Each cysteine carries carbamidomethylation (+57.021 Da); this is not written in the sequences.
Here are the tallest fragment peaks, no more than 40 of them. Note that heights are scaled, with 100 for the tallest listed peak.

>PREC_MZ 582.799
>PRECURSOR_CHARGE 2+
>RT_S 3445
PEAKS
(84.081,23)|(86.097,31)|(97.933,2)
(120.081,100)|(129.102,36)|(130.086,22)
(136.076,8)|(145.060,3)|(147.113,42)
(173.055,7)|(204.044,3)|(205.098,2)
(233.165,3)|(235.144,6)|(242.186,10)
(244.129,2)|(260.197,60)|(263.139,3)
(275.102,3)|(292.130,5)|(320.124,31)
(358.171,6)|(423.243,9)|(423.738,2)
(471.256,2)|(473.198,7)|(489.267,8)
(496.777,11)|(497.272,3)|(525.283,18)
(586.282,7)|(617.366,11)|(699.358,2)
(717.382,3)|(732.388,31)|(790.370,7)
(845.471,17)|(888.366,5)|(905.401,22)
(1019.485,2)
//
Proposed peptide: DGFIDKNDLK [99%]
Monoisotopic mass: 1163.5823 Da
Share of listed intensity explained: 92%
Source protein: EF-hand domain-containing protein (NEMVEDRAFT_v1g184228, A7S0P5)
Protein positions: 22-31
Precursor neutral mass: 1163.583 Da
Residues whose order the peaks leave open: none
Peak assignments: 84.08 (imm. K-17); 86.10 (imm. L/I); 120.08 (imm. F); 129.10 (y1-18); 130.09 (y1-17); 145.06 (a2); 147.11 (y1); 173.06 (b2); 205.10 (int. GF); 242.19 (y2-18); 244.13 (int. DK); 260.20 (y2); 292.13 (a3); 320.12 (b3); 358.17 (int. DKN); 423.24 (y7^2); 471.26 (y4-18); 473.20 (int. DKND); 489.27 (y4); 496.78 (y8^2); 525.28 (y9^2); 617.37 (y5); 732.39 (y6); 790.37 (b7); 845.47 (y7); 888.37 (b8-17); 905.40 (b8)

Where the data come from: Derived from Nematostella vectensis. The proteins were cleaved with trypsin. Spectra were recorded on Q Exactive using HCD fragmentation.